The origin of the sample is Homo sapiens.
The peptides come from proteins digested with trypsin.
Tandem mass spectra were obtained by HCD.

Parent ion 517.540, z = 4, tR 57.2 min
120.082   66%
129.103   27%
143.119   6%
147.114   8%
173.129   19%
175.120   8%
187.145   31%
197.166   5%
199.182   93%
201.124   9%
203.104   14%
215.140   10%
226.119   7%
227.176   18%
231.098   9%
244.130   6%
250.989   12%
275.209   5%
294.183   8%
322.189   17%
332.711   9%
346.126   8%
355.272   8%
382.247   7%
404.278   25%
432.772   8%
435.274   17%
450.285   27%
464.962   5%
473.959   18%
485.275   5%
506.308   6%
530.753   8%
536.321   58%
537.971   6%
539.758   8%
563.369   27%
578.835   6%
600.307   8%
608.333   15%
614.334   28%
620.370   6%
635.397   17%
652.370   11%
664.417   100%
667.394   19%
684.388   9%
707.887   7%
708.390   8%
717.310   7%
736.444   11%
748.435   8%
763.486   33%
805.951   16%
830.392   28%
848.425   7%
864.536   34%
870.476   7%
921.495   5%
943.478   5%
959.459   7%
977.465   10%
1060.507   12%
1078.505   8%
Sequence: LITEDKEGGLFTVTLFRK 0.90
Mods: none | Molecular formula: C95H155N23O28 | Calculated monoisotopic mass: 2066.1412 Da | Bond coverage: 13 of 17 | Source protein: V-type proton ATPase subunit C 2 (ATP6V1C2, Q8NEY4) | Position in protein: 214-231 | Species: Homo sapiens | Order not fixed by the main ion series: E7-G9, F16-R17
Peak assignments: y1 (147.114) | y3 (450.285) | y4 (563.369) | y5 (664.417) | y5^2 (332.711) | y6 (763.486) | y6^2 (382.247) | y7 (864.536) | y7^2 (432.772) | y8^2 (506.308) | y12^2 (684.388) | y13^2 (748.435) | y14^2 (805.951) | y15^2 (870.476) | y16^3 (614.334) | b2 (227.176) | b9 (943.478) | y1-H2O (129.103) | a2 (199.182) | internal TV-CO (173.129) | internal IT-CO (187.145) | internal TV (201.124) | internal TE-CO (203.104) | internal IT (215.140) | internal TE (231.098) | internal DK (244.130) | internal TED (346.126) | imm(F) (120.082)